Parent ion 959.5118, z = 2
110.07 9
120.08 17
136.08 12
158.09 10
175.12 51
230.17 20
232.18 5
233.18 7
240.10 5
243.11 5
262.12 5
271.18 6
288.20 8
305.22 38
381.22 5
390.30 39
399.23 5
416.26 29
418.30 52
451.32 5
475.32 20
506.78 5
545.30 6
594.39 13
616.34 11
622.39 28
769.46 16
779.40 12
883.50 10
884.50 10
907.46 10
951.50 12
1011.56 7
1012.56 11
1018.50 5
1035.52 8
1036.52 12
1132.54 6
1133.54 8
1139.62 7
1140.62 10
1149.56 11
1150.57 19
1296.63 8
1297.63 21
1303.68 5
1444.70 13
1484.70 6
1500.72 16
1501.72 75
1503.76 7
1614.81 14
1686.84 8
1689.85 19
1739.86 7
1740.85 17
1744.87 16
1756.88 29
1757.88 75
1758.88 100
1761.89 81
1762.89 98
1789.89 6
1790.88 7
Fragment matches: 175.12 y1, 288.20 y2, 416.26 y3, 545.30 y4, 616.34 y5, 779.40 y6, 907.46 y7, 1035.52 y8, 1149.56 y9, 1296.63 y10, 1500.72 y12, 418.30 b1, 475.32 b2, 622.39 b3, 769.46 b4, 883.50 b5, 1011.56 b6, 1139.62 b7, 158.09 y1-NH3, 271.18 y2-NH3, 399.23 y3-NH3, 1018.50 y8-NH3, 1132.54 y9-NH3, 390.30 a1, 594.39 a3, 120.08 immonium F, 136.08 immonium Y, 305.22 tag ion, 884.50 b5 isotope, 1140.62 b7 isotope
Potential peptides:
1. [+304.2071]-IGFFNQQYAEQLR [0.99]
Chemical formula: C82[13C]7H133N21[15N]2O24; Calculated monoisotopic mass: 1917.0069 Da; Share of listed intensity explained: 40%; Backbone bonds with an ion: 12 of 12; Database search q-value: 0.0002; Source protein: ATP-binding cassette sub-family F member 1 (ABCF1, Q8NE71); Location: 690-702

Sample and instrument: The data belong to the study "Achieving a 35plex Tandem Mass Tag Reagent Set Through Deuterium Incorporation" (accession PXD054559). Sample source (organism): Homo sapiens. The study extends TMTpro isobaric tagging to a 35-plex set by adding deuterium-containing reporter variants, normalising non-deuterated and deuterated channels as separate sub-plexes joined by a bridge channel. The approach was applied to compare protein expression between human cell lines and to a cysteine chemoproteomics experiment for compounds binding Pin1 cysteine-113. The sample: material: cells. The digesting enzyme was trypsin. Method used for fragmentation: HCD.